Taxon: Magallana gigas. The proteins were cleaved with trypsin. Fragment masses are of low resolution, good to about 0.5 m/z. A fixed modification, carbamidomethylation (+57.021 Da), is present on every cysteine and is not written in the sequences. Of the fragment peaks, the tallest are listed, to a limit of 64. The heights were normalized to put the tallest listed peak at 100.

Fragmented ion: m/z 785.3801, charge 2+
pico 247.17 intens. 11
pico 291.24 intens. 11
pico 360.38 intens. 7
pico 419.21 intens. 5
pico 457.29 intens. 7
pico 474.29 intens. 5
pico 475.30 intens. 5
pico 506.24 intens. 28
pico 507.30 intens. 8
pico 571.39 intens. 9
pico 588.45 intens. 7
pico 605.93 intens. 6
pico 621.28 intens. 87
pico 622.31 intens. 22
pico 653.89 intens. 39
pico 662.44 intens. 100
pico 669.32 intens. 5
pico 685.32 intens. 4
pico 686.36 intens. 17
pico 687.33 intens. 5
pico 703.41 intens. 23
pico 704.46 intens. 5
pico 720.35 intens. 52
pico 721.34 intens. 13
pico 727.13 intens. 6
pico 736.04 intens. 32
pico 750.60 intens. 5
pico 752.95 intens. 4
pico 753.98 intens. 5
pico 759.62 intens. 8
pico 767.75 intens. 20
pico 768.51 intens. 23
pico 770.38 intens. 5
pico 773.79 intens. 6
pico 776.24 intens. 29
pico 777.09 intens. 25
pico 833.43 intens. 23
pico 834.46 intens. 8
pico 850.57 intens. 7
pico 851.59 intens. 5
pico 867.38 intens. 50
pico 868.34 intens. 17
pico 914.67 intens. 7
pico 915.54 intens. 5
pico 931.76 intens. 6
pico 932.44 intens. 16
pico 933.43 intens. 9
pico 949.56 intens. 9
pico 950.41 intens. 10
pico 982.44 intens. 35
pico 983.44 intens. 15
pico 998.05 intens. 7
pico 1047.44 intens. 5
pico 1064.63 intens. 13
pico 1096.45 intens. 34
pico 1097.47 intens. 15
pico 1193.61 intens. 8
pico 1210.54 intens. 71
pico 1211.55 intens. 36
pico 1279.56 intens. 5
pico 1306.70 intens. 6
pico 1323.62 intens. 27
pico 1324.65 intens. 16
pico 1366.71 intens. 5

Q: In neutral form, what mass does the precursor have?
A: By the relation M = (m/z − 1.00728) × 2, M is 1568.746 Da.

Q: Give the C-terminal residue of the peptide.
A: Lysine, written K.

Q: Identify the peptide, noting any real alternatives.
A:
1) VFINNDFVDSQSGK, high

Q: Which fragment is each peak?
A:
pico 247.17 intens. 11 b2
pico 291.24 intens. 11 y3
pico 360.38 intens. 7 ?
pico 419.21 intens. 5 y4
pico 457.29 intens. 7 b4-17
pico 474.29 intens. 5 b4
pico 475.30 intens. 5 ?
pico 506.24 intens. 28 y5
pico 507.30 intens. 8 y5+i
pico 571.39 intens. 9 b5-17
pico 588.45 intens. 7 b5
pico 605.93 intens. 6 y11^2
pico 621.28 intens. 87 y6
pico 622.31 intens. 22 y6+i
pico 653.89 intens. 39 ?
pico 662.44 intens. 100 y12^2
pico 669.32 intens. 5 ?
pico 685.32 intens. 4 b6-18
pico 686.36 intens. 17 b6-17
pico 687.33 intens. 5 b6-17+i
pico 703.41 intens. 23 b6
pico 704.46 intens. 5 b6+i
pico 720.35 intens. 52 y7
pico 721.34 intens. 13 y7+i
pico 727.13 intens. 6 ?
pico 736.04 intens. 32 y13^2
pico 750.60 intens. 5 ?
pico 752.95 intens. 4 ?
pico 753.98 intens. 5 ?
pico 759.62 intens. 8 ?
pico 767.75 intens. 20 ?
pico 768.51 intens. 23 ?
pico 770.38 intens. 5 ?
pico 773.79 intens. 6 ?
pico 776.24 intens. 29 precursor-18^2
pico 777.09 intens. 25 ?
pico 833.43 intens. 23 b7-17
pico 834.46 intens. 8 b7-17+i
pico 850.57 intens. 7 ?
pico 851.59 intens. 5 ?
pico 867.38 intens. 50 y8
pico 868.34 intens. 17 y8+i
pico 914.67 intens. 7 ?
pico 915.54 intens. 5 ?
pico 931.76 intens. 6 ?
pico 932.44 intens. 16 b8-17
pico 933.43 intens. 9 b8-17+i
pico 949.56 intens. 9 b8
pico 950.41 intens. 10 ?
pico 982.44 intens. 35 y9
pico 983.44 intens. 15 y9+i
pico 998.05 intens. 7 ?
pico 1047.44 intens. 5 b9-17
pico 1064.63 intens. 13 b9
pico 1096.45 intens. 34 y10
pico 1097.47 intens. 15 y10+i
pico 1193.61 intens. 8 ?
pico 1210.54 intens. 71 y11
pico 1211.55 intens. 36 y11+i
pico 1279.56 intens. 5 b11
pico 1306.70 intens. 6 y12-17
pico 1323.62 intens. 27 y12
pico 1324.65 intens. 16 y12+i
pico 1366.71 intens. 5 b12

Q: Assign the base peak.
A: The signal at m/z 662.44 is annotated y12^2: the last 12 residues (INNDFVDSQSGK), charge 2+.

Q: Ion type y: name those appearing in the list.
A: y3, y4, y5, y6, y7, y8, y9, y10, y11, y12 and y13.